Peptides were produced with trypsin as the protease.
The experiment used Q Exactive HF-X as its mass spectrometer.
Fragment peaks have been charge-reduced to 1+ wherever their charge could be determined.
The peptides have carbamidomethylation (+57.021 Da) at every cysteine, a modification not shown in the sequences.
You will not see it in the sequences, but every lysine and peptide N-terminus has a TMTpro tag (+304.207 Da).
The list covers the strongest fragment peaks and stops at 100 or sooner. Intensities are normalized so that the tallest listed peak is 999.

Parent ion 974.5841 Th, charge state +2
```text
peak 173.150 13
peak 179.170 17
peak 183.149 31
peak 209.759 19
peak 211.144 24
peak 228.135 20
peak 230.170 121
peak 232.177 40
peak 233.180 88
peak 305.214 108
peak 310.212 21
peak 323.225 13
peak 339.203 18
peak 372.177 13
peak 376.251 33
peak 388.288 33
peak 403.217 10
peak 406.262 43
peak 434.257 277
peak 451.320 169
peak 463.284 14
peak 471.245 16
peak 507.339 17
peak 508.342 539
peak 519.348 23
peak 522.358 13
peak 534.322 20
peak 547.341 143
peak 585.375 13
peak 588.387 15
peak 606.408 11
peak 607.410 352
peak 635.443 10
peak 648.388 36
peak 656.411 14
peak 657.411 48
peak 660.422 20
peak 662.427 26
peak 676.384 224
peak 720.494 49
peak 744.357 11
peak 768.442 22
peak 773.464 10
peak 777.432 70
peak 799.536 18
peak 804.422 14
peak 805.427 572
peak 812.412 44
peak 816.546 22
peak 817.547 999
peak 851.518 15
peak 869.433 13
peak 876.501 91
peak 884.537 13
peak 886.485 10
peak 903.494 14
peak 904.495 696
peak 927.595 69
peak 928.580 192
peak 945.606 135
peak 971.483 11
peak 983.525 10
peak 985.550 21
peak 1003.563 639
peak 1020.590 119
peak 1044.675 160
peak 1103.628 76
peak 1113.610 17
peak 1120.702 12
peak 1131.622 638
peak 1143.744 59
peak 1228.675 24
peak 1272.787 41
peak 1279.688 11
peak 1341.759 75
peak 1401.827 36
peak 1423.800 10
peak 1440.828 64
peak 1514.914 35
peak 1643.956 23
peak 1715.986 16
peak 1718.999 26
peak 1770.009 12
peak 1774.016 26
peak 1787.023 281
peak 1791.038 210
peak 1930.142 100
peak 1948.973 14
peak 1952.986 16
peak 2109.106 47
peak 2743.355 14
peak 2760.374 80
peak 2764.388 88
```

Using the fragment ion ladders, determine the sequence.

From precursor m/z 974.5841 and charge 2+, the neutral mass comes to 1947.154 Da.

The y series is read from the C-terminus and starts from water plus a proton (19.018):
y1 451.320: +432.302 = K(+304.21)
y2 508.342: +57.022 = G
y3 607.410: +99.068 = V
y4 720.494: +113.084 = L/I
y5 817.547: +97.053 = P
y6 945.606: +128.059 = Q
y7 1044.675: +99.069 = V
y8 1143.744: +99.069 = V
y9 1272.787: +129.043 = E
y10 1401.827: +129.040 = E
y11 1514.914: +113.087 = L/I
Taking the last y ion from MH+ leaves 433.25 = E with the terminal +304.21

The b ladder begins at 1.007 (a proton) and is read from the N-terminus:
b1 434.257: +433.250 = E with the terminal +304.21
b2 547.341: +113.084 = L/I
b3 676.384: +129.043 = E
b4 805.427: +129.043 = E
b5 904.495: +99.068 = V
b6 1003.563: +99.068 = V
b7 1131.622: +128.059 = Q
b8 1228.675: +97.053 = P
b9 1341.759: +113.084 = L/I
b10 1440.828: +99.069 = V
Delta (MH+ - H2O - last b): 489.32 = a mass that would fit G + K(+304.21)

The assignment is ELEEVVQPIVGK, and calculation gives its mass as 1947.154 Da. The masses do not tell L from I, so that choice is not read from the ladders.

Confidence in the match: 99%
Annotated peaks: 451.320 -> y1, 508.342 -> y2, 607.410 -> y3, 720.494 -> y4, 817.547 -> y5, 945.606 -> y6, 1044.675 -> y7, 1143.744 -> y8, 1272.787 -> y9, 1401.827 -> y10, 1514.914 -> y11, 434.257 -> b1, 547.341 -> b2, 676.384 -> b3, 805.427 -> b4, 904.495 -> b5, 1003.563 -> b6, 1131.622 -> b7, 1228.675 -> b8, 1341.759 -> b9, 1440.828 -> b10, 928.580 -> y6-NH3, 886.485 -> b5-H2O, 985.550 -> b6-H2O, 1113.610 -> b7-H2O, 1423.800 -> b10-NH3, 406.262 -> a1, 519.348 -> a2, 648.388 -> a3, 777.432 -> a4, 876.501 -> a5, 1103.628 -> a7, 183.149 -> PI-CO internal, 211.144 -> PI internal, 228.135 -> VQ internal, 310.212 -> PIV internal, 339.203 -> QPI internal, 372.177 -> LEE internal, 471.245 -> LEEV internal, 305.214 -> whole tag